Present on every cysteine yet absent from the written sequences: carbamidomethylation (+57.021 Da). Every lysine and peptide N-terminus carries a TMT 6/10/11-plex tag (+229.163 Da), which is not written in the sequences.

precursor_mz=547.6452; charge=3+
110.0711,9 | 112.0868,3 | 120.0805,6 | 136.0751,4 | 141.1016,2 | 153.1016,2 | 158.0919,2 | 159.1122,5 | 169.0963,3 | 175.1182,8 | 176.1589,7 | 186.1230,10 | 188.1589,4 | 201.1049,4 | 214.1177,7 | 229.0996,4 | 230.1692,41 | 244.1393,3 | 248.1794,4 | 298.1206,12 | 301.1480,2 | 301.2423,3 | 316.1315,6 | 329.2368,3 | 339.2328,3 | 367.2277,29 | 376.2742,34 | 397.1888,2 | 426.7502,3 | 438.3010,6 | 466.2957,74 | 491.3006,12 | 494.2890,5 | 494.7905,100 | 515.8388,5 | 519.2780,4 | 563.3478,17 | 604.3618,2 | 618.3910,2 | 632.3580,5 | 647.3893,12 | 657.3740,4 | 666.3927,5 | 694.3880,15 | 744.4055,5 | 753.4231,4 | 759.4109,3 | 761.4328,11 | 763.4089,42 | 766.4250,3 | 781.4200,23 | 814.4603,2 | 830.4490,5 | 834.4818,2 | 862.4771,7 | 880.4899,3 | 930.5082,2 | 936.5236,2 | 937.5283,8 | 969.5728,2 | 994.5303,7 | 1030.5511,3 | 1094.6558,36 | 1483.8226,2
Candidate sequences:
#1 HVPMSVNVGDK (confidence 99%)
Mods: only the fixed ones | Elemental formula: C66[13C]8H123N17[15N]2O20S | Theoretical neutral mass: 1639.9122 Da | Matched intensity: 61% | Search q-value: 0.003 | Order not shown by the fragments: V8-G9
Fragment assignments:
- y1, 376.2742
- y2, 491.3006
- y4, 647.3893
- y5, 761.4328
- b1, 367.2277
- b2, 466.2957
- b3, 563.3478
- b4, 694.3880
- b5, 781.4200
- b6, 880.4899
- b7, 994.5303
- y5-NH3, 744.4055
- y7-NH3, 930.5082
- b5-H2O, 763.4089
- b6-H2O, 862.4771
- a1, 339.2328
- a2, 438.3010
- a4, 666.3927
- a5, 753.4231
- int(VN-CO), 186.1230
- int(PM-CO), 201.1049
- int(VN), 214.1177
- int(PM), 229.0996
- int(PMS-H2O), 298.1206
- int(SVN), 301.1480
- int(PMS), 316.1315
- immonium H, 110.0711
- cleaved tag, 230.1692

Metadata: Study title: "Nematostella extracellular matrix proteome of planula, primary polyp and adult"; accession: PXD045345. The sample was obtained from Nematostella vectensis. Experimental condition: material: decellularized mesoglea (extracellular matrix). The proteins had been digested by trypsin. Instrument of acquisition: Q Exactive.